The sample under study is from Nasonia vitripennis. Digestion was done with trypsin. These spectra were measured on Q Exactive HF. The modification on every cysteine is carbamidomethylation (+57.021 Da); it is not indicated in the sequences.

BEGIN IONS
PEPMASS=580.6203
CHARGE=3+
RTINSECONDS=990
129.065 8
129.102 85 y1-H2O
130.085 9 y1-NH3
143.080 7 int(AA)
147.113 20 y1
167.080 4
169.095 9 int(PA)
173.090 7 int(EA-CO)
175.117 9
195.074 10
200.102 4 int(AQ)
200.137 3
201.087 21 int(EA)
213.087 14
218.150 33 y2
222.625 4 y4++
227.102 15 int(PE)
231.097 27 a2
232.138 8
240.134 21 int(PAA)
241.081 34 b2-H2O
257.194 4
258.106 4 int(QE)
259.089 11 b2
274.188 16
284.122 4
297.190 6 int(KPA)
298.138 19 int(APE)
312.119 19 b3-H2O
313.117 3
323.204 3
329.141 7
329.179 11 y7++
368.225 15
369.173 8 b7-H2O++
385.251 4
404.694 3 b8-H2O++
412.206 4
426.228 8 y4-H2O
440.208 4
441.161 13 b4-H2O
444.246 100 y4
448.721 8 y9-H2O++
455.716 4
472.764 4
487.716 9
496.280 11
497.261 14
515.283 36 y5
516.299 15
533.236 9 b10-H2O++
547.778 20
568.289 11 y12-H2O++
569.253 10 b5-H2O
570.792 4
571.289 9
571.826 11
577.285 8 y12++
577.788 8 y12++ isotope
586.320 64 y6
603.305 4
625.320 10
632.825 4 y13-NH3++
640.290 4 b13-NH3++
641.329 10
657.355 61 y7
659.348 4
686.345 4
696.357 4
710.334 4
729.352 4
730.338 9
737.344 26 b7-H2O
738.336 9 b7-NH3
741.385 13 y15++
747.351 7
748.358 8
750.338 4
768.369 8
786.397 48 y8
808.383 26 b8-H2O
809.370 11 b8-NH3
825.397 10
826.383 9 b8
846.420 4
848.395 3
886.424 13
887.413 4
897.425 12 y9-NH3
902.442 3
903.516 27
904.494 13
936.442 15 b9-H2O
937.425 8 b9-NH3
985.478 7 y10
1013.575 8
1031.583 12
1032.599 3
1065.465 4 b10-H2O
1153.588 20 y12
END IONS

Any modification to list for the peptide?
None.

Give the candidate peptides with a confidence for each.
- EEAEKPAAQEAAAPEAK [99%]